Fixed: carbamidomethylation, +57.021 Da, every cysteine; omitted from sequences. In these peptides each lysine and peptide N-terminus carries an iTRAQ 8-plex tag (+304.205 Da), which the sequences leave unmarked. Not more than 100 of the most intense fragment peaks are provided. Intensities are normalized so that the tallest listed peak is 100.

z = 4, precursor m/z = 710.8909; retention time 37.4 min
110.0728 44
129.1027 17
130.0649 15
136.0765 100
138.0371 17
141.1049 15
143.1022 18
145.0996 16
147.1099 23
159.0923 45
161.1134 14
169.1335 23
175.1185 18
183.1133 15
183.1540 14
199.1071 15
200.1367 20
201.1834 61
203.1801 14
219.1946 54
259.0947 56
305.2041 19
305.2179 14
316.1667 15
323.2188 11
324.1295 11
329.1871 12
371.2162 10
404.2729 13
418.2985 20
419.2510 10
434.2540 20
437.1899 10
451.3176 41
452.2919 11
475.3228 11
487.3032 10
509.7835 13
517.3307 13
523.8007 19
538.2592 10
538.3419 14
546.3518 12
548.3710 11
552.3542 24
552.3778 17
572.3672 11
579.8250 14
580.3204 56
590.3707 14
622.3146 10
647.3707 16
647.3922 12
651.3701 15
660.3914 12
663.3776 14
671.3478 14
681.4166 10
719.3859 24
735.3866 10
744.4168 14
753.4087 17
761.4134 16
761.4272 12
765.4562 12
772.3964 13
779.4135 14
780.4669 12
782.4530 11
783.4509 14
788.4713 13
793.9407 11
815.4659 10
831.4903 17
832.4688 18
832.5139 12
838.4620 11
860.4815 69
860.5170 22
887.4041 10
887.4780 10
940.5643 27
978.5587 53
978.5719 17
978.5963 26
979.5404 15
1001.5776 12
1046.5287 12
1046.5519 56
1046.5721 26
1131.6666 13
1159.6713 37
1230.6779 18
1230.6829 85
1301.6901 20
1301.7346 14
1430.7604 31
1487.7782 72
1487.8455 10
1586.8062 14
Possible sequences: {"RADNVWLAAEGVYLPVTETK": "99%"}
Modifications: only the fixed ones
Precursor mass error: -12.3 ppm
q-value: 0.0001
Protein match: MIR domain-containing protein (Ahy_A10g048329, A0A445B4X8)
Residues: 203-222
Organism: Arachis hypogaea
Residues whose order the peaks leave open: R1-D3, Y13-L14, P15-V16, E18-T19
Peak identities: 136.0765 is immonium Y, 159.0923 is immonium W, 451.3176 is y1, 580.3204 is b7 2+, 647.3707 is b3, 651.3701 is b9 2+, 681.4166 is y3, 735.3866 is b11-H2O 2+, 761.4272 is b4, 782.4530 is y4, 793.9407 is b12 2+, 832.4688 is y13-H2O 2+, 860.4815 is b5, 978.5719 is y6, 1046.5721 is b6, 1159.6713 is b7, 1230.6829 is b8, 1301.7346 is b9, 1430.7604 is b10, 1487.7782 is b11

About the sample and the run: Sample origin: Arachis hypogaea. Sample conditions: run type: fraction series; material: shell; extract: high-pH reversed-phase peptide fraction; itraq channels: mixed treatment conditions. The proteins were cleaved with trypsin. The spectra were recorded on TripleTOF 5600.